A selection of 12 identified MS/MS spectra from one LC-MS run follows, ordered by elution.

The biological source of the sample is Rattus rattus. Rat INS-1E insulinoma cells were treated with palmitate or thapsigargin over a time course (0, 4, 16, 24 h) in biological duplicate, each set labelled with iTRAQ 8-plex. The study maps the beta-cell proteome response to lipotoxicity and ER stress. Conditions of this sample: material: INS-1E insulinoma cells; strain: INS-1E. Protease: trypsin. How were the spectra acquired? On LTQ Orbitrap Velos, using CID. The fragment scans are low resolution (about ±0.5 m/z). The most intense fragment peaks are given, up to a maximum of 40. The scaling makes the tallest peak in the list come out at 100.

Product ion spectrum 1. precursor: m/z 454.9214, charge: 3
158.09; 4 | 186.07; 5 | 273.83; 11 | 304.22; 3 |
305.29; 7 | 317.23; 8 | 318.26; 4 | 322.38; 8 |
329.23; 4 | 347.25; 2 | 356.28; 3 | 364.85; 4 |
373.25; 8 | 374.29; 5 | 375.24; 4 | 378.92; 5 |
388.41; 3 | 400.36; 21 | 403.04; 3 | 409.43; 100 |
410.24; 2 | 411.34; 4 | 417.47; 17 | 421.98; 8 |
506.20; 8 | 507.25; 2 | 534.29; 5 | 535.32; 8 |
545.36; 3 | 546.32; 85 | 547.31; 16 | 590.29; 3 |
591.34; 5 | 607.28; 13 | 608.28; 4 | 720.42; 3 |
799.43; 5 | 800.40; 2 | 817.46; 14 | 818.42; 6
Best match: (+42.01)-AK(+304.21)PLTDSER
Certainty: 98%
Theoretical neutral mass: 1361.7457 Da; Precursor error: -2.5 ppm; From protein: Glycogen phosphorylase, brain form (Pygb, P53534); Measured neutral mass: 1361.742 Da
Assignments:
158.09; 4 [y(1)-NH3] | 186.07; 5 [unknown] | 273.83; 11 [b(2) 2+] | 304.22; 3 [unknown] |
305.29; 7 [unknown] | 317.23; 8 [unknown] | 318.26; 4 [unknown] | 322.38; 8 [b(3) 2+] |
329.23; 4 [unknown] | 347.25; 2 [unknown] | 356.28; 3 [unknown] | 364.85; 4 [unknown] |
373.25; 8 [y(3)-H2O] | 374.29; 5 [unknown] | 375.24; 4 [unknown] | 378.92; 5 [b(4) 2+] |
388.41; 3 [unknown] | 400.36; 21 [y(7)-H2O 2+] | 403.04; 3 [unknown] | 409.43; 100 [y(7) 2+] |
410.24; 2 [unknown] | 411.34; 4 [unknown] | 417.47; 17 [y(8) 3+] | 421.98; 8 [unknown] |
506.20; 8 [y(4)] | 507.25; 2 [y(4) isotope] | 534.29; 5 [unknown] | 535.32; 8 [unknown] |
545.36; 3 [unknown] | 546.32; 85 [b(2)] | 547.31; 16 [b(2) isotope] | 590.29; 3 [unknown] |
591.34; 5 [unknown] | 607.28; 13 [y(5)] | 608.28; 4 [y(5) isotope] | 720.42; 3 [y(6)] |
799.43; 5 [unknown] | 800.40; 2 [unknown] | 817.46; 14 [y(7)] | 818.42; 6 [y(7) isotope]

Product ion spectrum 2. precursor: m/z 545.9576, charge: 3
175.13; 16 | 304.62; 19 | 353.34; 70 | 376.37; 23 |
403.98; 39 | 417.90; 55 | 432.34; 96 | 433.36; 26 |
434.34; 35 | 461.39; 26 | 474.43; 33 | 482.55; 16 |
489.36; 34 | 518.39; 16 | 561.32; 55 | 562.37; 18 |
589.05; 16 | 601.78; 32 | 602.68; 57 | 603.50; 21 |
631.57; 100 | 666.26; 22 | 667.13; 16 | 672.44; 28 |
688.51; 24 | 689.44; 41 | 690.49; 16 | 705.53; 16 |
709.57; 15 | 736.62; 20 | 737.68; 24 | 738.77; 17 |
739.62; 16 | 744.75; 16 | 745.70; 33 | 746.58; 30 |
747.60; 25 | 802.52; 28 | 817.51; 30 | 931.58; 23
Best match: (+304.21)-ERDELQEGLSR
Certainty: 99%
Theoretical neutral mass: 1634.8531 Da; Precursor error: -1.3 ppm; From protein: Rab GTPase-binding effector protein 2 (Rabep2, Q62835); Measured neutral mass: 1634.851 Da
Assignments:
175.13; 16 [y(1)] | 304.62; 19 [unknown] | 353.34; 70 [b(3) 2+] | 376.37; 23 [unknown] |
403.98; 39 [unknown] | 417.90; 55 [b(4) 2+] | 432.34; 96 [y(4)] | 433.36; 26 [y(4) isotope] |
434.34; 35 [b(1)] | 461.39; 26 [unknown] | 474.43; 33 [b(5) 2+] | 482.55; 16 [unknown] |
489.36; 34 [unknown] | 518.39; 16 [unknown] | 561.32; 55 [y(5)] | 562.37; 18 [y(5) isotope] |
589.05; 16 [unknown] | 601.78; 32 [y(10) 2+] | 602.68; 57 [b(7) 2+] | 603.50; 21 [unknown] |
631.57; 100 [b(8) 2+] | 666.26; 22 [unknown] | 667.13; 16 [unknown] | 672.44; 28 [y(6)-NH3] |
688.51; 24 [unknown] | 689.44; 41 [y(6)] | 690.49; 16 [y(6) isotope] | 705.53; 16 [b(3)] |
709.57; 15 [unknown] | 736.62; 20 [unknown] | 737.68; 24 [unknown] | 738.77; 17 [unknown] |
739.62; 16 [unknown] | 744.75; 16 [unknown] | 745.70; 33 [unknown] | 746.58; 30 [unknown] |
747.60; 25 [unknown] | 802.52; 28 [y(7)] | 817.51; 30 [b(4)-NH3] | 931.58; 23 [y(8)]

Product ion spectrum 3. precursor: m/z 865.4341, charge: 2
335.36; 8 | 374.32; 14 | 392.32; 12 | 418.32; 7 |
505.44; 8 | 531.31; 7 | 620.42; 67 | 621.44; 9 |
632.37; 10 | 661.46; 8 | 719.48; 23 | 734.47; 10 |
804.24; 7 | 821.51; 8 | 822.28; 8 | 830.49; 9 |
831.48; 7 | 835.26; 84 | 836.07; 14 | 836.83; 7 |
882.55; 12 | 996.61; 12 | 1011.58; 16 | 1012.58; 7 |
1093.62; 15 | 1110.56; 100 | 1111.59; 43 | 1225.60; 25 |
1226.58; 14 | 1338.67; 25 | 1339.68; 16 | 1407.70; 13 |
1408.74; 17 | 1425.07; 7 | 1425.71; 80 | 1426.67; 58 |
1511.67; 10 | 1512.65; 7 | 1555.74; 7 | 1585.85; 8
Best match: (+304.21)-SLDNNYSTLNER
Certainty: 99%
Theoretical neutral mass: 1728.8585 Da; Precursor error: -2.8 ppm; From protein: Catenin delta 1 (Ctnnd1, A0ABK0LIE1); Measured neutral mass: 1728.854 Da
Assignments:
335.36; 8 [unknown] | 374.32; 14 [unknown] | 392.32; 12 [b(1)] | 418.32; 7 [y(3)] |
505.44; 8 [b(2)] | 531.31; 7 [y(4)] | 620.42; 67 [b(3)] | 621.44; 9 [b(3) isotope] |
632.37; 10 [y(5)] | 661.46; 8 [unknown] | 719.48; 23 [y(6)] | 734.47; 10 [b(4)] |
804.24; 7 [unknown] | 821.51; 8 [unknown] | 822.28; 8 [unknown] | 830.49; 9 [b(5)-H2O] |
831.48; 7 [unknown] | 835.26; 84 [unknown] | 836.07; 14 [unknown] | 836.83; 7 [unknown] |
882.55; 12 [y(7)] | 996.61; 12 [y(8)] | 1011.58; 16 [b(6)] | 1012.58; 7 [b(6) isotope] |
1093.62; 15 [y(9)-NH3] | 1110.56; 100 [y(9)] | 1111.59; 43 [y(9) isotope] | 1225.60; 25 [y(10)] |
1226.58; 14 [y(10) isotope] | 1338.67; 25 [y(11)] | 1339.68; 16 [y(11) isotope] | 1407.70; 13 [unknown] |
1408.74; 17 [b(10)-H2O] | 1425.07; 7 [unknown] | 1425.71; 80 [unknown] | 1426.67; 58 [unknown] |
1511.67; 10 [unknown] | 1512.65; 7 [unknown] | 1555.74; 7 [b(11)] | 1585.85; 8 [unknown]

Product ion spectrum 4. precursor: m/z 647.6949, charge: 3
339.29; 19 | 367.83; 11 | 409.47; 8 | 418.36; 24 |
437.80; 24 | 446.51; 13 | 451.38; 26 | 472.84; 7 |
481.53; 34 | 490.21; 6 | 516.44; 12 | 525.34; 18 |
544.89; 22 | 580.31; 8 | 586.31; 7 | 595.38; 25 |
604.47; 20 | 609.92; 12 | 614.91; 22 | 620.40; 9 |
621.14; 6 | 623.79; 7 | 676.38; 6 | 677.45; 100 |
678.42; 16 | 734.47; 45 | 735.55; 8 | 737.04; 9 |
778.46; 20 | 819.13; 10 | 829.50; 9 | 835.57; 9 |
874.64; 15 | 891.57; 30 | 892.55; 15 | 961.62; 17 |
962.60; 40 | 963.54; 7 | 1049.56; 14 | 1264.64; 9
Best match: (+304.21)-ISDTGLASGTGPEK(+304.21)
Certainty: 99%
Theoretical neutral mass: 1940.0676 Da; Precursor error: -2.4 ppm; From protein: Lysine-specific demethylase (Kdm3b, A0A8I5ZXX2); Measured neutral mass: 1940.063 Da
Assignments:
339.29; 19 [y(3) 2+] | 367.83; 11 [y(4) 2+] | 409.47; 8 [unknown] | 418.36; 24 [b(1)] |
437.80; 24 [unknown] | 446.51; 13 [unknown] | 451.38; 26 [y(1)] | 472.84; 7 [b(7)-H2O 2+] |
481.53; 34 [b(7) 2+ or y(7)-H2O 2+] | 490.21; 6 [y(7) 2+] | 516.44; 12 [b(8)-H2O 2+] | 525.34; 18 [b(8) 2+] |
544.89; 22 [b(9)-H2O 2+] | 580.31; 8 [y(2)] | 586.31; 7 [unknown] | 595.38; 25 [b(10)-H2O 2+] |
604.47; 20 [b(10) 2+] | 609.92; 12 [unknown] | 614.91; 22 [unknown] | 620.40; 9 [b(3)] |
621.14; 6 [unknown] | 623.79; 7 [b(11)-H2O 2+] | 676.38; 6 [unknown] | 677.45; 100 [y(3)] |
678.42; 16 [y(3) isotope] | 734.47; 45 [y(4)] | 735.55; 8 [y(4) isotope] | 737.04; 9 [b(13)-H2O 2+] |
778.46; 20 [b(5)] | 819.13; 10 [unknown] | 829.50; 9 [unknown] | 835.57; 9 [y(5)] |
874.64; 15 [unknown] | 891.57; 30 [b(6)] | 892.55; 15 [y(6)] | 961.62; 17 [unknown] |
962.60; 40 [b(7)] | 963.54; 7 [b(7) isotope] | 1049.56; 14 [b(8)] | 1264.64; 9 [b(11)]

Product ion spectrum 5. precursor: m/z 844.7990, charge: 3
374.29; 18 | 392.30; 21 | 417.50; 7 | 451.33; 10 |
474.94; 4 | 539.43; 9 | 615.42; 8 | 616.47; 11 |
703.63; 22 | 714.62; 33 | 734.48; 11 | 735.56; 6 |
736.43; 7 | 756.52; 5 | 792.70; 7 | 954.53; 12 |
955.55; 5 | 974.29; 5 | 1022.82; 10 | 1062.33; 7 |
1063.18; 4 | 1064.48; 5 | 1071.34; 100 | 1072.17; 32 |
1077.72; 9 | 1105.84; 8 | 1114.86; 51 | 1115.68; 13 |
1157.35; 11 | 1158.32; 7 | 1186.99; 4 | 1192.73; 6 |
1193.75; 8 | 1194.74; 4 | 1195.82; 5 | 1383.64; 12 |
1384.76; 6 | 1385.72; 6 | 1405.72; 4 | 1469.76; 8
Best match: (+304.21)-SPPAVQQDNVDEDLIRK(+304.21)
Certainty: 99%
Theoretical neutral mass: 2531.3805 Da; Precursor error: -2.1 ppm; From protein: Ubiquitin-like modifier-activating enzyme 1 (Uba1, Q5U300); Measured neutral mass: 2531.375 Da
Assignments:
374.29; 18 [unknown] | 392.30; 21 [b(1)] | 417.50; 7 [y(4) 2+] | 451.33; 10 [y(1)] |
474.94; 4 [y(5) 2+] | 539.43; 9 [y(6) 2+] | 615.42; 8 [unknown] | 616.47; 11 [unknown] |
703.63; 22 [y(9) 2+] | 714.62; 33 [y(16) 3+] | 734.48; 11 [unknown] | 735.56; 6 [unknown] |
736.43; 7 [unknown] | 756.52; 5 [b(5)] | 792.70; 7 [unknown] | 954.53; 12 [b(15)-H2O 2+] |
955.55; 5 [unknown] | 974.29; 5 [y(14) 2+] | 1022.82; 10 [y(15) 2+] | 1062.33; 7 [y(16)-H2O 2+] |
1063.18; 4 [unknown] | 1064.48; 5 [unknown] | 1071.34; 100 [y(16) 2+] | 1072.17; 32 [unknown] |
1077.72; 9 [y(6)] | 1105.84; 8 [unknown] | 1114.86; 51 [unknown] | 1115.68; 13 [unknown] |
1157.35; 11 [unknown] | 1158.32; 7 [unknown] | 1186.99; 4 [unknown] | 1192.73; 6 [y(7)] |
1193.75; 8 [unknown] | 1194.74; 4 [unknown] | 1195.82; 5 [unknown] | 1383.64; 12 [unknown] |
1384.76; 6 [unknown] | 1385.72; 6 [unknown] | 1405.72; 4 [y(9)] | 1469.76; 8 [unknown]

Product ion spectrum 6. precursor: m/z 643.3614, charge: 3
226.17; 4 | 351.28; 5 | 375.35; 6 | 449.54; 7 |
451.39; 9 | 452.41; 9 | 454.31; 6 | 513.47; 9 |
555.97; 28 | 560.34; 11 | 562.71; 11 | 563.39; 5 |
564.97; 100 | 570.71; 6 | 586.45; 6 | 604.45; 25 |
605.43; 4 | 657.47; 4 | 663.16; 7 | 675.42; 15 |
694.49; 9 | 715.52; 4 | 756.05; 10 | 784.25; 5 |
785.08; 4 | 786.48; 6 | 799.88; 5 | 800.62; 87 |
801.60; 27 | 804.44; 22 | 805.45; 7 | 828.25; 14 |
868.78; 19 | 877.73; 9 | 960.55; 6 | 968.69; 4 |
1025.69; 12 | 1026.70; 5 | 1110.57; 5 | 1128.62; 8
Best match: (+304.21)-VTVPVPAGVEDGQTVR
Certainty: 99%
Theoretical neutral mass: 1927.0681 Da; Precursor error: -3.0 ppm; Measured neutral mass: 1927.062 Da
Assignments:
226.17; 4 [unknown] | 351.28; 5 [unknown] | 375.35; 6 [y(3)] | 449.54; 7 [unknown] |
451.39; 9 [unknown] | 452.41; 9 [unknown] | 454.31; 6 [unknown] | 513.47; 9 [b(8) 2+] |
555.97; 28 [y(11)-H2O 2+] | 560.34; 11 [y(5)] | 562.71; 11 [b(9) 2+] | 563.39; 5 [unknown] |
564.97; 100 [y(11) 2+] | 570.71; 6 [unknown] | 586.45; 6 [b(3)-H2O] | 604.45; 25 [b(3)] |
605.43; 4 [unknown] | 657.47; 4 [y(6)-H2O] | 663.16; 7 [y(13) 2+] | 675.42; 15 [y(6)] |
694.49; 9 [unknown] | 715.52; 4 [unknown] | 756.05; 10 [unknown] | 784.25; 5 [unknown] |
785.08; 4 [unknown] | 786.48; 6 [y(7)-H2O] | 799.88; 5 [unknown] | 800.62; 87 [b(5)] |
801.60; 27 [b(5) isotope] | 804.44; 22 [y(7)] | 805.45; 7 [y(7) isotope] | 828.25; 14 [b(14) 2+] |
868.78; 19 [b(15)-H2O 2+] | 877.73; 9 [b(15) 2+] | 960.55; 6 [y(9)] | 968.69; 4 [b(7)] |
1025.69; 12 [b(8)] | 1026.70; 5 [b(8) isotope] | 1110.57; 5 [y(11)-H2O] | 1128.62; 8 [y(11)]

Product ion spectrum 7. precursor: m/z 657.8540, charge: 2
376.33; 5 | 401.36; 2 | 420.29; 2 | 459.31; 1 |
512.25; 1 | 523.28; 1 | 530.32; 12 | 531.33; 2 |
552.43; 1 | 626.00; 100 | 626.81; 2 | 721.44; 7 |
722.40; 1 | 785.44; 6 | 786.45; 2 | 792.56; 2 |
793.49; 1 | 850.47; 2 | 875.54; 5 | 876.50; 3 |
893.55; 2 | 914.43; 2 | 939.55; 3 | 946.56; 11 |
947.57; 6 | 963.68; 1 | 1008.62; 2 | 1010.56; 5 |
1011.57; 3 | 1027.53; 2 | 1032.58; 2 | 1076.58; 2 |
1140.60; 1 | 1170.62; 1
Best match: (+304.21)-AM(+15.99)FDEILR
Certainty: 90%
Theoretical neutral mass: 1313.6956 Da; Precursor error: -1.7 ppm; Measured neutral mass: 1313.693 Da
Assignments:
376.33; 5 [b(1)] | 401.36; 2 [y(3)] | 420.29; 2 [unknown] | 459.31; 1 [unknown] |
512.25; 1 [unknown] | 523.28; 1 [unknown] | 530.32; 12 [y(4)] | 531.33; 2 [y(4) isotope] |
552.43; 1 [unknown] | 626.00; 100 [unknown] | 626.81; 2 [unknown] | 721.44; 7 [unknown] |
722.40; 1 [unknown] | 785.44; 6 [b(4)] | 786.45; 2 [b(4) isotope] | 792.56; 2 [y(6)] |
793.49; 1 [y(6) isotope] | 850.47; 2 [unknown] | 875.54; 5 [unknown] | 876.50; 3 [unknown] |
893.55; 2 [unknown] | 914.43; 2 [b(5)] | 939.55; 3 [y(7)] | 946.56; 11 [unknown] |
947.57; 6 [unknown] | 963.68; 1 [unknown] | 1008.62; 2 [unknown] | 1010.56; 5 [b(6)-NH3] |
1011.57; 3 [b(6)-NH3 isotope] | 1027.53; 2 [b(6)] | 1032.58; 2 [unknown] | 1076.58; 2 [unknown] |
1140.60; 1 [b(7)] | 1170.62; 1 [unknown]

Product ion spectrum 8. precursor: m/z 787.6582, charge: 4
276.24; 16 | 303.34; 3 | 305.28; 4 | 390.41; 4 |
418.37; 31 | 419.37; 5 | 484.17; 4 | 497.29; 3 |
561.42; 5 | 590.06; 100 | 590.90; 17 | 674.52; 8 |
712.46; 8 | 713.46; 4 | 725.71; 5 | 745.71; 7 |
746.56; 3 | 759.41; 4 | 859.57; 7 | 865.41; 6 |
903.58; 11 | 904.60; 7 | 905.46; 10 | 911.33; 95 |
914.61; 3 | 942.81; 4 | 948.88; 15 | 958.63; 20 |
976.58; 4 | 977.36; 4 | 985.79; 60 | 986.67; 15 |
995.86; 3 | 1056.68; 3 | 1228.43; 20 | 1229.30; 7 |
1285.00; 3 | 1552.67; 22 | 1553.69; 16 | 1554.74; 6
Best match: (+304.21)-IPLGNDNIQQEGDRDYRFPPIETR
Certainty: 90%
Theoretical neutral mass: 3146.6052 Da; Precursor error: -0.5 ppm; Measured neutral mass: 3146.604 Da
Assignments:
276.24; 16 [y(2)] | 303.34; 3 [unknown] | 305.28; 4 [unknown] | 390.41; 4 [a(1)] |
418.37; 31 [b(1)] | 419.37; 5 [b(1) isotope] | 484.17; 4 [unknown] | 497.29; 3 [b(2)-H2O] |
561.42; 5 [unknown] | 590.06; 100 [y(9) 2+] | 590.90; 17 [unknown] | 674.52; 8 [unknown] |
712.46; 8 [y(6)] | 713.46; 4 [y(6) isotope] | 725.71; 5 [y(11) 2+] | 745.71; 7 [y(18) 3+] |
746.56; 3 [unknown] | 759.41; 4 [unknown] | 859.57; 7 [y(7)] | 865.41; 6 [unknown] |
903.58; 11 [unknown] | 904.60; 7 [unknown] | 905.46; 10 [unknown] | 911.33; 95 [unknown] |
914.61; 3 [b(6)] | 942.81; 4 [unknown] | 948.88; 15 [unknown] | 958.63; 20 [b(22) 3+] |
976.58; 4 [b(15)-H2O 2+] | 977.36; 4 [unknown] | 985.79; 60 [b(15) 2+] | 986.67; 15 [unknown] |
995.86; 3 [unknown] | 1056.68; 3 [unknown] | 1228.43; 20 [unknown] | 1229.30; 7 [unknown] |
1285.00; 3 [unknown] | 1552.67; 22 [unknown] | 1553.69; 16 [unknown] | 1554.74; 6 [unknown]

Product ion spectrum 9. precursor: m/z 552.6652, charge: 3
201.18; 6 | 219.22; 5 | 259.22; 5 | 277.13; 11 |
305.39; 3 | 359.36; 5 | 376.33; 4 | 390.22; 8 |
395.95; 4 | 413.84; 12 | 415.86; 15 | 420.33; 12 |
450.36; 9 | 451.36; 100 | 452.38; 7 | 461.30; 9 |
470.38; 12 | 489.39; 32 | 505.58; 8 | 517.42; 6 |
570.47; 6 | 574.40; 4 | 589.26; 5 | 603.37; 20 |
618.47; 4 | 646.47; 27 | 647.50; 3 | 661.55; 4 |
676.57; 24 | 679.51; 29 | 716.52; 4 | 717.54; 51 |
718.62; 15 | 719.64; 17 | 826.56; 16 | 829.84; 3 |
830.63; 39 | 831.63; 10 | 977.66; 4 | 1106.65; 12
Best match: (+304.21)-DILALM(+15.99)EVK(+304.21)
Certainty: 99%
Theoretical neutral mass: 1654.9789 Da; Precursor error: -3.1 ppm; From protein: THAP domain-containing protein 11 (Thap11, D3ZHX2); Measured neutral mass: 1654.974 Da
Assignments:
201.18; 6 [unknown] | 219.22; 5 [unknown] | 259.22; 5 [unknown] | 277.13; 11 [unknown] |
305.39; 3 [unknown] | 359.36; 5 [b(4) 2+] | 376.33; 4 [unknown] | 390.22; 8 [unknown] |
395.95; 4 [unknown] | 413.84; 12 [y(4) 2+] | 415.86; 15 [b(5) 2+] | 420.33; 12 [b(1)] |
450.36; 9 [unknown] | 451.36; 100 [y(1)] | 452.38; 7 [y(1) isotope] | 461.30; 9 [y(5)-H2O 2+] |
470.38; 12 [y(5) 2+] | 489.39; 32 [b(6) 2+] | 505.58; 8 [unknown] | 517.42; 6 [unknown] |
570.47; 6 [unknown] | 574.40; 4 [unknown] | 589.26; 5 [unknown] | 603.37; 20 [b(8) 2+] |
618.47; 4 [a(3)] | 646.47; 27 [b(3)] | 647.50; 3 [b(3) isotope] | 661.55; 4 [y(3)-H2O] |
676.57; 24 [unknown] | 679.51; 29 [y(3)] | 716.52; 4 [unknown] | 717.54; 51 [b(4)] |
718.62; 15 [b(4) isotope] | 719.64; 17 [unknown] | 826.56; 16 [y(4)] | 829.84; 3 [unknown] |
830.63; 39 [b(5)] | 831.63; 10 [b(5) isotope] | 977.66; 4 [b(6)] | 1106.65; 12 [b(7)]

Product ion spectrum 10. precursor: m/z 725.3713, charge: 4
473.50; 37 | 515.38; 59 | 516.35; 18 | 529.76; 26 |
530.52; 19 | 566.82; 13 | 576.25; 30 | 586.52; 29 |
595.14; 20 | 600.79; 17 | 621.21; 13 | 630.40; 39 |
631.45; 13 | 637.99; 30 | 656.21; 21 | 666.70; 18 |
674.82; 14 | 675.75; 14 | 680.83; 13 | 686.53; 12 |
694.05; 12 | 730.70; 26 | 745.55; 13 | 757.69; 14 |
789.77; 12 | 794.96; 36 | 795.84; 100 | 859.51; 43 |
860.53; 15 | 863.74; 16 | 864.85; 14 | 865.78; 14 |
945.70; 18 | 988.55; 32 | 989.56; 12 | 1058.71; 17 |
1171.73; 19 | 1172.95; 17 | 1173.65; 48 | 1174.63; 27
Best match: (+304.21)-LREIELLC(+57.02)QEHGQENDDLVQR
Certainty: 99%
Theoretical neutral mass: 2897.4608 Da; Precursor error: -1.6 ppm; Measured neutral mass: 2897.456 Da
Assignments:
473.50; 37 [b(5) 2+] | 515.38; 59 [y(4)] | 516.35; 18 [y(4) isotope] | 529.76; 26 [unknown] |
530.52; 19 [unknown] | 566.82; 13 [unknown] | 576.25; 30 [unknown] | 586.52; 29 [b(7) 2+] |
595.14; 20 [unknown] | 600.79; 17 [unknown] | 621.21; 13 [unknown] | 630.40; 39 [y(5)] |
631.45; 13 [y(5) isotope] | 637.99; 30 [unknown] | 656.21; 21 [y(11) 2+] | 666.70; 18 [b(8) 2+] |
674.82; 14 [unknown] | 675.75; 14 [unknown] | 680.83; 13 [unknown] | 686.53; 12 [unknown] |
694.05; 12 [unknown] | 730.70; 26 [b(9) 2+] | 745.55; 13 [y(6)] | 757.69; 14 [unknown] |
789.77; 12 [unknown] | 794.96; 36 [b(10) 2+] | 795.84; 100 [b(17) 3+] | 859.51; 43 [y(7)] |
860.53; 15 [y(7) isotope] | 863.74; 16 [b(11) 2+] | 864.85; 14 [unknown] | 865.78; 14 [unknown] |
945.70; 18 [b(5)] | 988.55; 32 [y(8)] | 989.56; 12 [y(8) isotope] | 1058.71; 17 [b(6)] |
1171.73; 19 [b(7)] | 1172.95; 17 [unknown] | 1173.65; 48 [y(10)] | 1174.63; 27 [y(10) isotope]

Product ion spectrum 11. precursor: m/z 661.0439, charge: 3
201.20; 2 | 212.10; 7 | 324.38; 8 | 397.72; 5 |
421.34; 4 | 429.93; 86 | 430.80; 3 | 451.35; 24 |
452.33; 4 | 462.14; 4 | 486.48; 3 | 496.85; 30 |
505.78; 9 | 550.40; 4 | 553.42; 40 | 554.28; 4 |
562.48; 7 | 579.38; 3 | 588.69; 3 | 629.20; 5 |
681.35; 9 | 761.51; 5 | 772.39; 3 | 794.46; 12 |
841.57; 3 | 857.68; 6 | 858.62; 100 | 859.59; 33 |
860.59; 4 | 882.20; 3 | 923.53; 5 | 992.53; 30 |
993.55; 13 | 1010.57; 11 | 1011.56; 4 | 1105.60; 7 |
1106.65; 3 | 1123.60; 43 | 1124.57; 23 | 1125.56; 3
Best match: (+304.21)-NDFIESLPNPVK(+304.21)
Certainty: 99%
Theoretical neutral mass: 1980.1142 Da; Precursor error: -2.2 ppm; Measured neutral mass: 1980.110 Da
Assignments:
201.20; 2 [unknown] | 212.10; 7 [unknown] | 324.38; 8 [y(3) 2+] | 397.72; 5 [unknown] |
421.34; 4 [unknown] | 429.93; 86 [y(5) 2+] | 430.80; 3 [unknown] | 451.35; 24 [y(1)] |
452.33; 4 [y(1) isotope] | 462.14; 4 [unknown] | 486.48; 3 [y(6) 2+] | 496.85; 30 [b(6)-H2O 2+] |
505.78; 9 [b(6) 2+] | 550.40; 4 [y(2)] | 553.42; 40 [b(7)-H2O 2+] | 554.28; 4 [unknown] |
562.48; 7 [b(7) 2+] | 579.38; 3 [unknown] | 588.69; 3 [unknown] | 629.20; 5 [unknown] |
681.35; 9 [b(3)] | 761.51; 5 [y(4)] | 772.39; 3 [unknown] | 794.46; 12 [b(4)] |
841.57; 3 [y(5)-NH3] | 857.68; 6 [unknown] | 858.62; 100 [y(5)] | 859.59; 33 [y(5) isotope] |
860.59; 4 [unknown] | 882.20; 3 [unknown] | 923.53; 5 [b(5)] | 992.53; 30 [b(6)-H2O] |
993.55; 13 [b(6)-H2O isotope] | 1010.57; 11 [b(6)] | 1011.56; 4 [b(6) isotope] | 1105.60; 7 [b(7)-H2O] |
1106.65; 3 [b(7)-H2O isotope] | 1123.60; 43 [b(7)] | 1124.57; 23 [b(7) isotope] | 1125.56; 3 [unknown]

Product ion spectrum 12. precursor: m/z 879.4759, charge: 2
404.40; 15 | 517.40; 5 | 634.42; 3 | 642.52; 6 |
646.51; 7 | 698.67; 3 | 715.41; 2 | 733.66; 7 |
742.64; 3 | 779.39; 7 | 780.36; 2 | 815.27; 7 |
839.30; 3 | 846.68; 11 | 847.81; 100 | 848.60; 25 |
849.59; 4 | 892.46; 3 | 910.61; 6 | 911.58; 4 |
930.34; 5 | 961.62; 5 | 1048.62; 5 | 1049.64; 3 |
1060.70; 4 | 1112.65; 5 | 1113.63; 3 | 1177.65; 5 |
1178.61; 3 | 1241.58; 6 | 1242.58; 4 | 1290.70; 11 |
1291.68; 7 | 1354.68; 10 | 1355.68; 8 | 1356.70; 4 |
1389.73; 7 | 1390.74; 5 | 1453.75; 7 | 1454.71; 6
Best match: (+304.21)-VLESDLVM(+15.99)NVYR
Certainty: 99%
Theoretical neutral mass: 1756.9336 Da; Precursor error: +2.1 ppm; From protein: Fatty acid synthase (Fasn, P12785); Measured neutral mass: 1756.937 Da
Assignments:
404.40; 15 [b(1)] | 517.40; 5 [b(2)] | 634.42; 3 [unknown] | 642.52; 6 [unknown] |
646.51; 7 [b(3)] | 698.67; 3 [unknown] | 715.41; 2 [b(4)-H2O] | 733.66; 7 [b(4)] |
742.64; 3 [unknown] | 779.39; 7 [unknown] | 780.36; 2 [unknown] | 815.27; 7 [unknown] |
839.30; 3 [unknown] | 846.68; 11 [unknown] | 847.81; 100 [unknown] | 848.60; 25 [b(5)] |
849.59; 4 [b(5) isotope] | 892.46; 3 [unknown] | 910.61; 6 [y(7)] | 911.58; 4 [y(7) isotope] |
930.34; 5 [unknown] | 961.62; 5 [b(6)] | 1048.62; 5 [unknown] | 1049.64; 3 [unknown] |
1060.70; 4 [b(7)] | 1112.65; 5 [y(9)] | 1113.63; 3 [y(9) isotope] | 1177.65; 5 [unknown] |
1178.61; 3 [unknown] | 1241.58; 6 [y(10)] | 1242.58; 4 [y(10) isotope] | 1290.70; 11 [unknown] |
1291.68; 7 [unknown] | 1354.68; 10 [y(11)] | 1355.68; 8 [y(11) isotope] | 1356.70; 4 [unknown] |
1389.73; 7 [unknown] | 1390.74; 5 [unknown] | 1453.75; 7 [unknown] | 1454.71; 6 [unknown]